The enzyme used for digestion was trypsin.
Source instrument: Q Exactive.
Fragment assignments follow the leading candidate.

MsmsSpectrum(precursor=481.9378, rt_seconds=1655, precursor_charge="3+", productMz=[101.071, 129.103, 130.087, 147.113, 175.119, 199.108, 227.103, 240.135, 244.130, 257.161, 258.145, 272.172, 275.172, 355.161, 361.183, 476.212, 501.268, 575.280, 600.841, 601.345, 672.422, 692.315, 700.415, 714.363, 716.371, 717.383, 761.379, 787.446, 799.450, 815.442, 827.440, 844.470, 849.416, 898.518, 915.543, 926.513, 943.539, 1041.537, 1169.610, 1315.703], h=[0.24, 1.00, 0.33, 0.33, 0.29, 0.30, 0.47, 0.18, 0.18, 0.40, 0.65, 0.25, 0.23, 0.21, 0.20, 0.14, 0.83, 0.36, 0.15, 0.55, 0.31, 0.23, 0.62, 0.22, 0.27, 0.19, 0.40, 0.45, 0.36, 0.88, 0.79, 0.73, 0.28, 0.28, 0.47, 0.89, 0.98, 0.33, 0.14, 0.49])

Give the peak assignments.
147.113 [y1]; 275.172 [y2]; 501.268 [y4]; 600.841 [y10++]; 1315.703 [y11]; 244.130 [b2]; 844.470 [b7]; 943.539 [b8]; 129.103 [y1-H2O]; 130.087 [y1-NH3]; 257.161 [y2-H2O]; 258.145 [y2-NH3]; 227.103 [b2-NH3]; 714.363 [b6-NH3]; 827.440 [b7-NH3]; 926.513 [b8-NH3]; 915.543 [a8]; 355.161 [internal-PEQ]; 101.071 [imm. Q]

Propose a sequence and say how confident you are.
KDYRPALVPEQK - 0.99

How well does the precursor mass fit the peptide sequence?
Using the theoretical m/z of 481.9367, one obtains an error of +2.4 ppm.

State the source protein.
MiaB/RimO family radical SAM methylthiotransferase (FUT82_16240, A0AAE6IWA9, Treponema phagedenis), residues 121 to 132 (not unique: other genes encoding it, 1).

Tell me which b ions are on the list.
b2, b7 and b8.